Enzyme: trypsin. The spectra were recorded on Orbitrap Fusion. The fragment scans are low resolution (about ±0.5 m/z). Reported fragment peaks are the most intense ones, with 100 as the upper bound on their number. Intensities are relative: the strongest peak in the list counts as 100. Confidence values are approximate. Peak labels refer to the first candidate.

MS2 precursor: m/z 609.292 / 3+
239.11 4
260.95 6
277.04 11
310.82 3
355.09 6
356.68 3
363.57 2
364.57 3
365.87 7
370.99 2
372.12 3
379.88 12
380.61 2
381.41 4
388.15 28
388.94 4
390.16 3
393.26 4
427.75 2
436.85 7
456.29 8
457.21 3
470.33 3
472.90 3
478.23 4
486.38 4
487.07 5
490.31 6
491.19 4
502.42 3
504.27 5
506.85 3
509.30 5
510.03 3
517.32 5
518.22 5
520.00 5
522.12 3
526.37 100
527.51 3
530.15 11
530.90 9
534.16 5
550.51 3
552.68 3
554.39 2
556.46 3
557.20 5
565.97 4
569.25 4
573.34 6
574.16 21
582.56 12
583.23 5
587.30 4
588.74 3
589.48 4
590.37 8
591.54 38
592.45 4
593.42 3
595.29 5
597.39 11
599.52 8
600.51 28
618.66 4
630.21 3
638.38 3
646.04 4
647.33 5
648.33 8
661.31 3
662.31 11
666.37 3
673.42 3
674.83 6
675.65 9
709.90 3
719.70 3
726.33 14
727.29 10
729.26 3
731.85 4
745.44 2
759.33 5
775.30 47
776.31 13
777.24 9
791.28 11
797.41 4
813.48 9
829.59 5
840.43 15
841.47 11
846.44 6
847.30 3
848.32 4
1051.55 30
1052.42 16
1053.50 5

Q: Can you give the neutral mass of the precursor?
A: First m/z − 1.00728, then × 3: 1824.854 Da.

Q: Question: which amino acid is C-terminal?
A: K, that is, lysine.

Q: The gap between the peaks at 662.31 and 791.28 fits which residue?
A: Peak-to-peak difference 128.97; matches glutamate (E), residue mass 129.04.

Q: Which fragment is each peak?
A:
388.15  b6^2
478.23  y4
526.37  y9^2
534.16  b4
582.56  b9^2
590.37  y10^2
591.54  y5
592.45  y5+i
647.33  b5
662.31  y6
775.30  b6
776.31  b6+i
791.28  y7
1051.55  y9
1052.42  y9+i

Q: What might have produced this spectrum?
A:
1. FRDDIQPYEALDESK (0.99)

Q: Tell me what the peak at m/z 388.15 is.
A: Ion: b6^2. m/z: 388.15. Corresponds to the first 6 residues (FRDDIQ), charge 2+.

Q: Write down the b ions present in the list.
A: b4, b5, b6 and b9.

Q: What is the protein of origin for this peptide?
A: NAD-dependent epimerase/dehydratase domain-containing protein (KP509_32G073400, A0A8T2QW73), residues 145 to 159.

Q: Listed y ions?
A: y4, y5, y6, y7, y9 and y10.